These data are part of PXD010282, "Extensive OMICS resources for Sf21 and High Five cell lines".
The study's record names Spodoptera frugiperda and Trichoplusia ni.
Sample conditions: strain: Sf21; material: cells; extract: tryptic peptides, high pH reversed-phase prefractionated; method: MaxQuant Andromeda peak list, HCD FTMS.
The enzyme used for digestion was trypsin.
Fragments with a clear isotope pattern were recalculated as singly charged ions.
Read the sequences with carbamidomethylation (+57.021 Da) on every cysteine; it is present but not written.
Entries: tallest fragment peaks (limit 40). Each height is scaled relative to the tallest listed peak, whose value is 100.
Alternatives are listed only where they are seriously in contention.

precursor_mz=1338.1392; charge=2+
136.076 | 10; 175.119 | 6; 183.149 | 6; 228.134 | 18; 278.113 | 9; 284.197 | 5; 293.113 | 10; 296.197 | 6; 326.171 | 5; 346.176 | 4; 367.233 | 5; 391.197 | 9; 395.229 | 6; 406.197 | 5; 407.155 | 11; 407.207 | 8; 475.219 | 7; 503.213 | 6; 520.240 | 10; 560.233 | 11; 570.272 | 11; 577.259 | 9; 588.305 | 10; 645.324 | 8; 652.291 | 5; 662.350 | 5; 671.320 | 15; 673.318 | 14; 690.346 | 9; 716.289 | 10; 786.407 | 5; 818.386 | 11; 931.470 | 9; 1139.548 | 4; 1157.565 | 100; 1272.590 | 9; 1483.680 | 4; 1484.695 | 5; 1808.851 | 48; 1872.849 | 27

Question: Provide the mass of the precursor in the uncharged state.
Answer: Computed: 2674.264 Da. Method: (m/z − 1.00728) × 2.

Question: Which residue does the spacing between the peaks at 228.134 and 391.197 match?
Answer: Gap 163.063: tyrosine (Y), residue mass 163.063.

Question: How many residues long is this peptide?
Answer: 22 residues long.

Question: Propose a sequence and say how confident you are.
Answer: LNYELGIPLDQM[Oxidation]DPELFTYMTR, probability 0.98

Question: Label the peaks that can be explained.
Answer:
| m/z | ion |
|---|---|
| 136.076 | immonium Y |
| 175.119 | y1+ |
| 228.134 | b2+ |
| 278.113 | int(NY) |
| 284.197 | int(LGI) |
| 293.113 | int(YE) |
| 326.171 | int(PLD) |
| 391.197 | b3+ |
| 406.197 | int(YEL) |
| 407.155 | int(NYE) |
| 407.207 | y3+ |
| 503.213 | b4-NH3+ |
| 520.240 | b4+ |
| 570.272 | y4+ |
| 588.305 | int(PELFT) |
| 662.350 | a6+ |
| 671.320 | y5+ |
| 673.318 | b6-NH3+ |
| 690.346 | b6+ |
| 716.289 | int(PLDQM[Oxidation]D) |
| 786.407 | b7-NH3+ |
| 818.386 | y6+ |
| 931.470 | y7+ |
| 1139.548 | y9-H2O+ |
| 1157.565 | y9+ |
| 1272.590 | y10+ |
| 1483.680 | y12-CH4SO+ |
| 1484.695 | y12-CH4SO+ isotope |
| 1808.851 | y15-CH4SO+ |
| 1872.849 | y15+ |

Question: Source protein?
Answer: isopentenyl-diphosphate Delta-isomerase (SFRICE_004846, A0A2H1WCZ9, Spodoptera frugiperda), residues 95 to 116 (other genes whose proteins hold it: 1).

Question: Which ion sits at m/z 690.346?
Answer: At m/z 690.346: b6+, corresponding to the first 6 residues (LNYELG), charge 1+.

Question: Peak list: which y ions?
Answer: y1, y3, y4, y5, y6, y7, y9, y10 and y15.